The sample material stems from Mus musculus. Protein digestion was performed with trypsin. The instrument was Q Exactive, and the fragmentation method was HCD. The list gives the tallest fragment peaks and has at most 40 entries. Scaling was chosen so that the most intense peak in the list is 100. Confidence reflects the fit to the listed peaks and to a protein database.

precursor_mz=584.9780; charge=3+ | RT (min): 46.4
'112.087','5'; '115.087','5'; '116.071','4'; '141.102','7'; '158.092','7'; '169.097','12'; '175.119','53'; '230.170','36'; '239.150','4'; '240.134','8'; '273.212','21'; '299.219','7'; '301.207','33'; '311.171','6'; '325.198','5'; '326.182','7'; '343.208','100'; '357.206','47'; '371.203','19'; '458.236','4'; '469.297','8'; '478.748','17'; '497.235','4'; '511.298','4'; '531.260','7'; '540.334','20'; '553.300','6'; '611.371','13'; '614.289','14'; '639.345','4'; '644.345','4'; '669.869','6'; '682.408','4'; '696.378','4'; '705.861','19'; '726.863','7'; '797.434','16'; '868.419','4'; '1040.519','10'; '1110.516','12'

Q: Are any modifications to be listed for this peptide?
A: Yes. Mods: a TMT 6/10/11-plex tag on the N-terminus.

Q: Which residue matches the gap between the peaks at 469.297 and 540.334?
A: For a gap of 71.037, the match is alanine (A), with residue mass 71.037.

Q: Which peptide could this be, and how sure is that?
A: (+229.16)-APAAAADAGDVRDPAR
Confidence: very strong
Other candidates: none close

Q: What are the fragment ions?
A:
- 175.12: y1
- 343.21: y3
- 458.24: y4
- 357.21: y6^2
- 478.75: y9^2
- 726.86: y15^2
- 301.21: b1
- 469.30: b3
- 540.33: b4
- 611.37: b5
- 682.41: b6
- 797.43: b7
- 1040.52: b10
- 705.86: b13^2
- 158.09: y1-NH3
- 325.20: y3-H2O
- 326.18: y3-NH3
- 696.38: y6-NH3
- 868.42: y8-NH3
- 639.35: b12-H2O^2
- 273.21: a1
- 141.10: internal PA-CO
- 169.10: internal PA
- 240.13: internal PAA
- 311.17: internal PAAA
- 371.20: internal DVR
- 497.24: internal PAAAAD
- 112.09: imm. R-NH3
- 230.17: whole tag

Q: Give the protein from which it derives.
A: Uncharacterized protein C1orf198 homolog (Q8C3W1), residues 79 to 94.

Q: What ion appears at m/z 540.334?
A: At m/z 540.334: b4, corresponding to the first 4 residues (APAA), charge 1+.

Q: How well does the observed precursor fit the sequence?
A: Against the calculated m/z of 584.9779, the error is +0.2 ppm.

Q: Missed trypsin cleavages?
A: Cleavage was missed after R12, for a total of 1.